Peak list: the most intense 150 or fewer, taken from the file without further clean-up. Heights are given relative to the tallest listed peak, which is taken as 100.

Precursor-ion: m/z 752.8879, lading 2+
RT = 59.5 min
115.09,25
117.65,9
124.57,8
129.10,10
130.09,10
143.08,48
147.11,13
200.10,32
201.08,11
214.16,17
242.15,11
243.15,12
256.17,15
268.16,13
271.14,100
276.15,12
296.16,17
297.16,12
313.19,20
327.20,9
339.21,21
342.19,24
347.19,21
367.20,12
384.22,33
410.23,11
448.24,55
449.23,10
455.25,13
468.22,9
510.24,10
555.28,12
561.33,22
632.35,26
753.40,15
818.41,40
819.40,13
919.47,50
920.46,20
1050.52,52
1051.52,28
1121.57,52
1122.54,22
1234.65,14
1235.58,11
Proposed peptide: AAQLAMTGEALTAEK
How sure: very high, 99%
Modifications: none | Precursor error: +0.6 ppm | Explained intensity: 76% | Bond coverage: 12 of 14 | Protein match: Trans-2-decenoyl-[acyl-carrier-protein] isomerase (fabM, Q8DR19) | Position in protein: 159-173 | Species: Streptococcus pneumoniae | Observed mass: 1503.761 Da
Interpreted peaks: a2 at 115.09; y1-H2O at 129.10; y1-NH3 at 130.09; b2 at 143.08; y1 at 147.11; internal AQ at 200.10; internal EA at 201.08; internal QL-CO at 214.16; internal QL at 242.15; a3 at 243.15; b3 at 271.14; y2 at 276.15; internal AQL at 313.19; y3 at 347.19; b4-NH3 at 367.20; b4 at 384.22; y4 at 448.24; b5 at 455.25; y5 at 561.33; y6 at 632.35; y8 at 818.41; y9 at 919.47; y9 13C at 920.46; y10 at 1050.52; y10 13C at 1051.52; y11 at 1121.57; y12 at 1234.65

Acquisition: Organisms in this study: Streptococcus pneumoniae TIGR4 and Streptococcus pneumoniae D39. The enzyme used for digestion was trypsin. Fragmentation was carried out by HCD, with Q Exactive HF as the instrument.